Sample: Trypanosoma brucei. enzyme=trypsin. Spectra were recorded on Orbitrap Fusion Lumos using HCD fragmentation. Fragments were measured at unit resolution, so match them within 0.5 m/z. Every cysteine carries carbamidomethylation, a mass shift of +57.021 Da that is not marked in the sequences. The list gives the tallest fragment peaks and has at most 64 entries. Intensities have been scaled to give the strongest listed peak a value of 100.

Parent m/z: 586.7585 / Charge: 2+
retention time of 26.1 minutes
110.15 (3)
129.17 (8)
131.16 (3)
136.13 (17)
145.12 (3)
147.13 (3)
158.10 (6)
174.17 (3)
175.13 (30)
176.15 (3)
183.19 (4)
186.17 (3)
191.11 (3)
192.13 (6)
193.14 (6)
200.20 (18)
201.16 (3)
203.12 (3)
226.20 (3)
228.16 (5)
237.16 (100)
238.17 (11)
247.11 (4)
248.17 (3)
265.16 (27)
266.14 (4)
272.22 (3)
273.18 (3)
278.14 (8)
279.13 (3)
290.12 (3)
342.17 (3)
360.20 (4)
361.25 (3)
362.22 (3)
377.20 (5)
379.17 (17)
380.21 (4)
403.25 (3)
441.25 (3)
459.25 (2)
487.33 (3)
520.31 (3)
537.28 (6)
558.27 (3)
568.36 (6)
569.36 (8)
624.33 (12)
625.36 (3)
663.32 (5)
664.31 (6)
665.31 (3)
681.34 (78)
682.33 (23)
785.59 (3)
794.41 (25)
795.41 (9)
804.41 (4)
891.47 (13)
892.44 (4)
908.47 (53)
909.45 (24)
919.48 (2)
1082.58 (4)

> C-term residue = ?
R (arginine).

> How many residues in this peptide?
10 residues long.

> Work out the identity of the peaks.
a2: 237.16
y6: 681.34
y8: 908.47
y1: 175.13
b2: 265.16
y7: 794.41
y8 iso1: 909.45
y6 iso1: 682.33
Y immonium: 136.13
b3: 379.17
y8-NH3: 891.47
y5: 624.33
y7 iso1: 795.41
y1-NH3: 158.10
y4: 537.28
y6-NH3: 664.31
y6-H2O: 663.32
y3: 377.20
y8-NH3 iso1: 892.44
b3 iso1: 380.21
b2-H2O: 247.11
y3-NH3: 360.20
y2-H2O: 272.22
b3-NH3: 362.22
y4-NH3: 520.31
y6-NH3 iso1: 665.31
y5 iso1: 625.36
y2: 290.12

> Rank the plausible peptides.
TYNIGSCSDR
Confidence: 0.99

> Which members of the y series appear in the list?
y1, y2, y3, y4, y5, y6, y7 and y8.

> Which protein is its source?
Uncharacterized protein (Tb09.160.1790, Q38FL2), residues 430 to 439.